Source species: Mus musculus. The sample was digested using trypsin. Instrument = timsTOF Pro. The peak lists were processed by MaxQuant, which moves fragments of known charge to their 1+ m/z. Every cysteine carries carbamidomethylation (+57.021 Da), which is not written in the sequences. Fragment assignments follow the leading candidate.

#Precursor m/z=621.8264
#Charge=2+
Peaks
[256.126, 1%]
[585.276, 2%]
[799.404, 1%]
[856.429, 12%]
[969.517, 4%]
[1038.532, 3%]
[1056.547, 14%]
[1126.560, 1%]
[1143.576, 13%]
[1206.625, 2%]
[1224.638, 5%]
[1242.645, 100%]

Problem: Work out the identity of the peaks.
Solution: 585.28 y(4) | 799.40 y(5) +K[+86.0368] | 856.43 y(6) +G | 969.52 y(7) +L | 1056.55 y(8) +S | 1143.58 y(9) +S | 1038.53 y(8)-H2O | 1126.56 y(9)-NH3 | 256.13 b(3)-H2O | 1242.65 precursor

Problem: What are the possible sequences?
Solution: VSSLGK[+86.0368]DWHK
Est. probability: 90%
Alternative assignments: none close

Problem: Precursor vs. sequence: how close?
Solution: Taking 621.8275 as the calculated m/z, the error equals -1.8 ppm.

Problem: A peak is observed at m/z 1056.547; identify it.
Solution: The ion at m/z 1056.547 is y(8), corresponding to the last 8 residues (SLGKDWHK), charge 1+.